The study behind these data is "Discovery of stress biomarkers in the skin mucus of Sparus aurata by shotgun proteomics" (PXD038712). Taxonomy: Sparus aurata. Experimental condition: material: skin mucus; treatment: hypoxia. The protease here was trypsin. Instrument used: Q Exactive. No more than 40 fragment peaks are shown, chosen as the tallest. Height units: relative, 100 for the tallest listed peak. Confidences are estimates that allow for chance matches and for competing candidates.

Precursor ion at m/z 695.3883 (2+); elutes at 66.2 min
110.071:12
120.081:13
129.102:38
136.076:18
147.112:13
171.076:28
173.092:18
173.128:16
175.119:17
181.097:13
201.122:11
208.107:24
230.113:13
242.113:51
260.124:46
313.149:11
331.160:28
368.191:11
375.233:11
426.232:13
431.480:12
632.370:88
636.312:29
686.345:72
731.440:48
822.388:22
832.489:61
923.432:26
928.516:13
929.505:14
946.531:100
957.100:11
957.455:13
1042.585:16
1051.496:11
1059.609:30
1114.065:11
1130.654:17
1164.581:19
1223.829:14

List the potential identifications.
TSAALNTVGTVISR (high, 99%)

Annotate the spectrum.
b(2)-18 171.076, internal TV-28 173.128, y(1) 175.119, internal TV 201.122, internal SAA 230.113, b(3)-18 242.113, b(3) 260.124, b(4)-18 313.149, b(4) 331.160, y(3) 375.233, b(5)-18 426.232, y(6) 632.370, y(7) 731.440, y(8) 832.489, y(9)-18 928.516, y(9)-17 929.505, y(9) 946.531, y(10)-17 1042.585, y(10) 1059.609, y(11) 1130.654

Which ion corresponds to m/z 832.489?
Assignment for m/z 832.489: y(8), i.e. the last 8 residues (TVGTVISR), charge 1+.

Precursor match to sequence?
Calculation gives m/z 695.3884, hence an error of -0.2 ppm.